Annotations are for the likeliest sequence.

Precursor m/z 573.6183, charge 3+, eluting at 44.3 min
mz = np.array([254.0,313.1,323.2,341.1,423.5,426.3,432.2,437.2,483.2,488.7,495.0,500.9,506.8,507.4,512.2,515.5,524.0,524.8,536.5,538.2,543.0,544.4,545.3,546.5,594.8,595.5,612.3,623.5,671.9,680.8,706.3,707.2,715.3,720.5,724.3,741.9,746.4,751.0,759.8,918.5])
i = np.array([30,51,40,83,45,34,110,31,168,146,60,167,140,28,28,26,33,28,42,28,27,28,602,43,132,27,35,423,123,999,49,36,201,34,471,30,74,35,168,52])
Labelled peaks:
- 432.2: y7++
- 488.7: y8++
- 545.3: y9++
- 594.8: y10++
- 623.5: y11++
- 680.8: y12++
- 724.3: y13++
- 759.8: y14++
- 671.9: y12-H2O++
- 254.0: b3-H2O+
- 341.1: b4-H2O+
- 612.3: b7-H2O+
- 715.3: b14++ or y13-H2O++
Ranking:
- EAASN(deam)GVLIQMEKGDR [highly likely, 95%]
Modified residues: deamidation on N5; Theoretical neutral mass: 1717.8305 Da; Bond coverage: 8 of 15; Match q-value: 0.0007; Neutral mass: 1717.833 Da; Stretches of unproven order: E1-A2, Q10-R16

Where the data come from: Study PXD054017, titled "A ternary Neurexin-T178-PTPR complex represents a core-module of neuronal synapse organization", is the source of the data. The study covers Mus musculus and Rattus norvegicus. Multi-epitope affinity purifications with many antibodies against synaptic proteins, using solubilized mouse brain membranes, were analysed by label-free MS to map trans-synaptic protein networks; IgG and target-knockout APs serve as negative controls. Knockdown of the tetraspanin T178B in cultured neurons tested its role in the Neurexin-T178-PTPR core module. The sample: material: brain membrane fraction; treatment: affinity purification with anti-NRX1-3; method: Orbitrap Elite, CID top10. The protease here was trypsin. Acquired with CID fragmentation. Low-resolution MS/MS; allow 0.5 m/z on fragment masses.